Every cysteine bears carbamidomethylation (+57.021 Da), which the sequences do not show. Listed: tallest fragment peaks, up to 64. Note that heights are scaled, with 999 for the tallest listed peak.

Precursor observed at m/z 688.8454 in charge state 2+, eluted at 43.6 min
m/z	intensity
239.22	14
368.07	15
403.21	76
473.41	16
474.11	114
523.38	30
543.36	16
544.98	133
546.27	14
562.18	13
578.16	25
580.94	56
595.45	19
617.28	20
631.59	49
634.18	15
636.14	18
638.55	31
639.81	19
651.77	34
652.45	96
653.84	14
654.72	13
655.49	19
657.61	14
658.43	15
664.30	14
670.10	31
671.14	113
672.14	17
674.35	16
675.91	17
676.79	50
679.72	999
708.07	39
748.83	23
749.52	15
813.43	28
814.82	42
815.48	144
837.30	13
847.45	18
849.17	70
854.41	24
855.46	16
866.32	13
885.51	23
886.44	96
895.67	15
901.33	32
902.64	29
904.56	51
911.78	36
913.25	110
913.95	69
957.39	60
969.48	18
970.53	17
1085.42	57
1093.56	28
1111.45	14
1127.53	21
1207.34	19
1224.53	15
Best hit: QYQAAYEQELK(+6.02)
ID confidence: confident, 99%
Lower-ranked matches: none close
PTMs: a heavy SILAC label on K11 | Molecular formula: C55[13C]6H91N15O21 | Calculated mass: 1375.6715 Da | Error: +3.4 ppm | Explained intensity: 53% | Backbone bonds with an ion: 6 of 10 | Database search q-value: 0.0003 | Protein: Annexin A3 (Anxa3, O35639) | Protein positions: 59-69 | Taxon: Mus musculus | Precursor neutral mass: 1375.676 Da
Labelled peaks:
| m/z | ion |
|---|---|
| 403.21 | b3-NH3 |
| 474.11 | b4-NH3 |
| 523.38 | y4 |
| 652.45 | y5 |
| 679.72 | precursor-H2O++ |
| 815.48 | y6 |
| 854.41 | b7 |
| 855.46 | b7 isotope |
| 886.44 | y7 |
| 957.39 | y8 |
| 1085.42 | y9 |
| 1093.56 | b9-H2O |

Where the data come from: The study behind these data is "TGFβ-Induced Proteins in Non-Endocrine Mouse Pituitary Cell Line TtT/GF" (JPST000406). The sample was taken from Mus musculus. Experimental condition: strain: TtT/GF; material: cultured cells; silac mix: vehicle (light) and SB431542 TGFβ receptor I inhibitor (heavy); fraction: fraction 5. Proteins were digested with trypsin. Instrument | LTQ Orbitrap. Expect fragment mass errors of up to 0.5 m/z.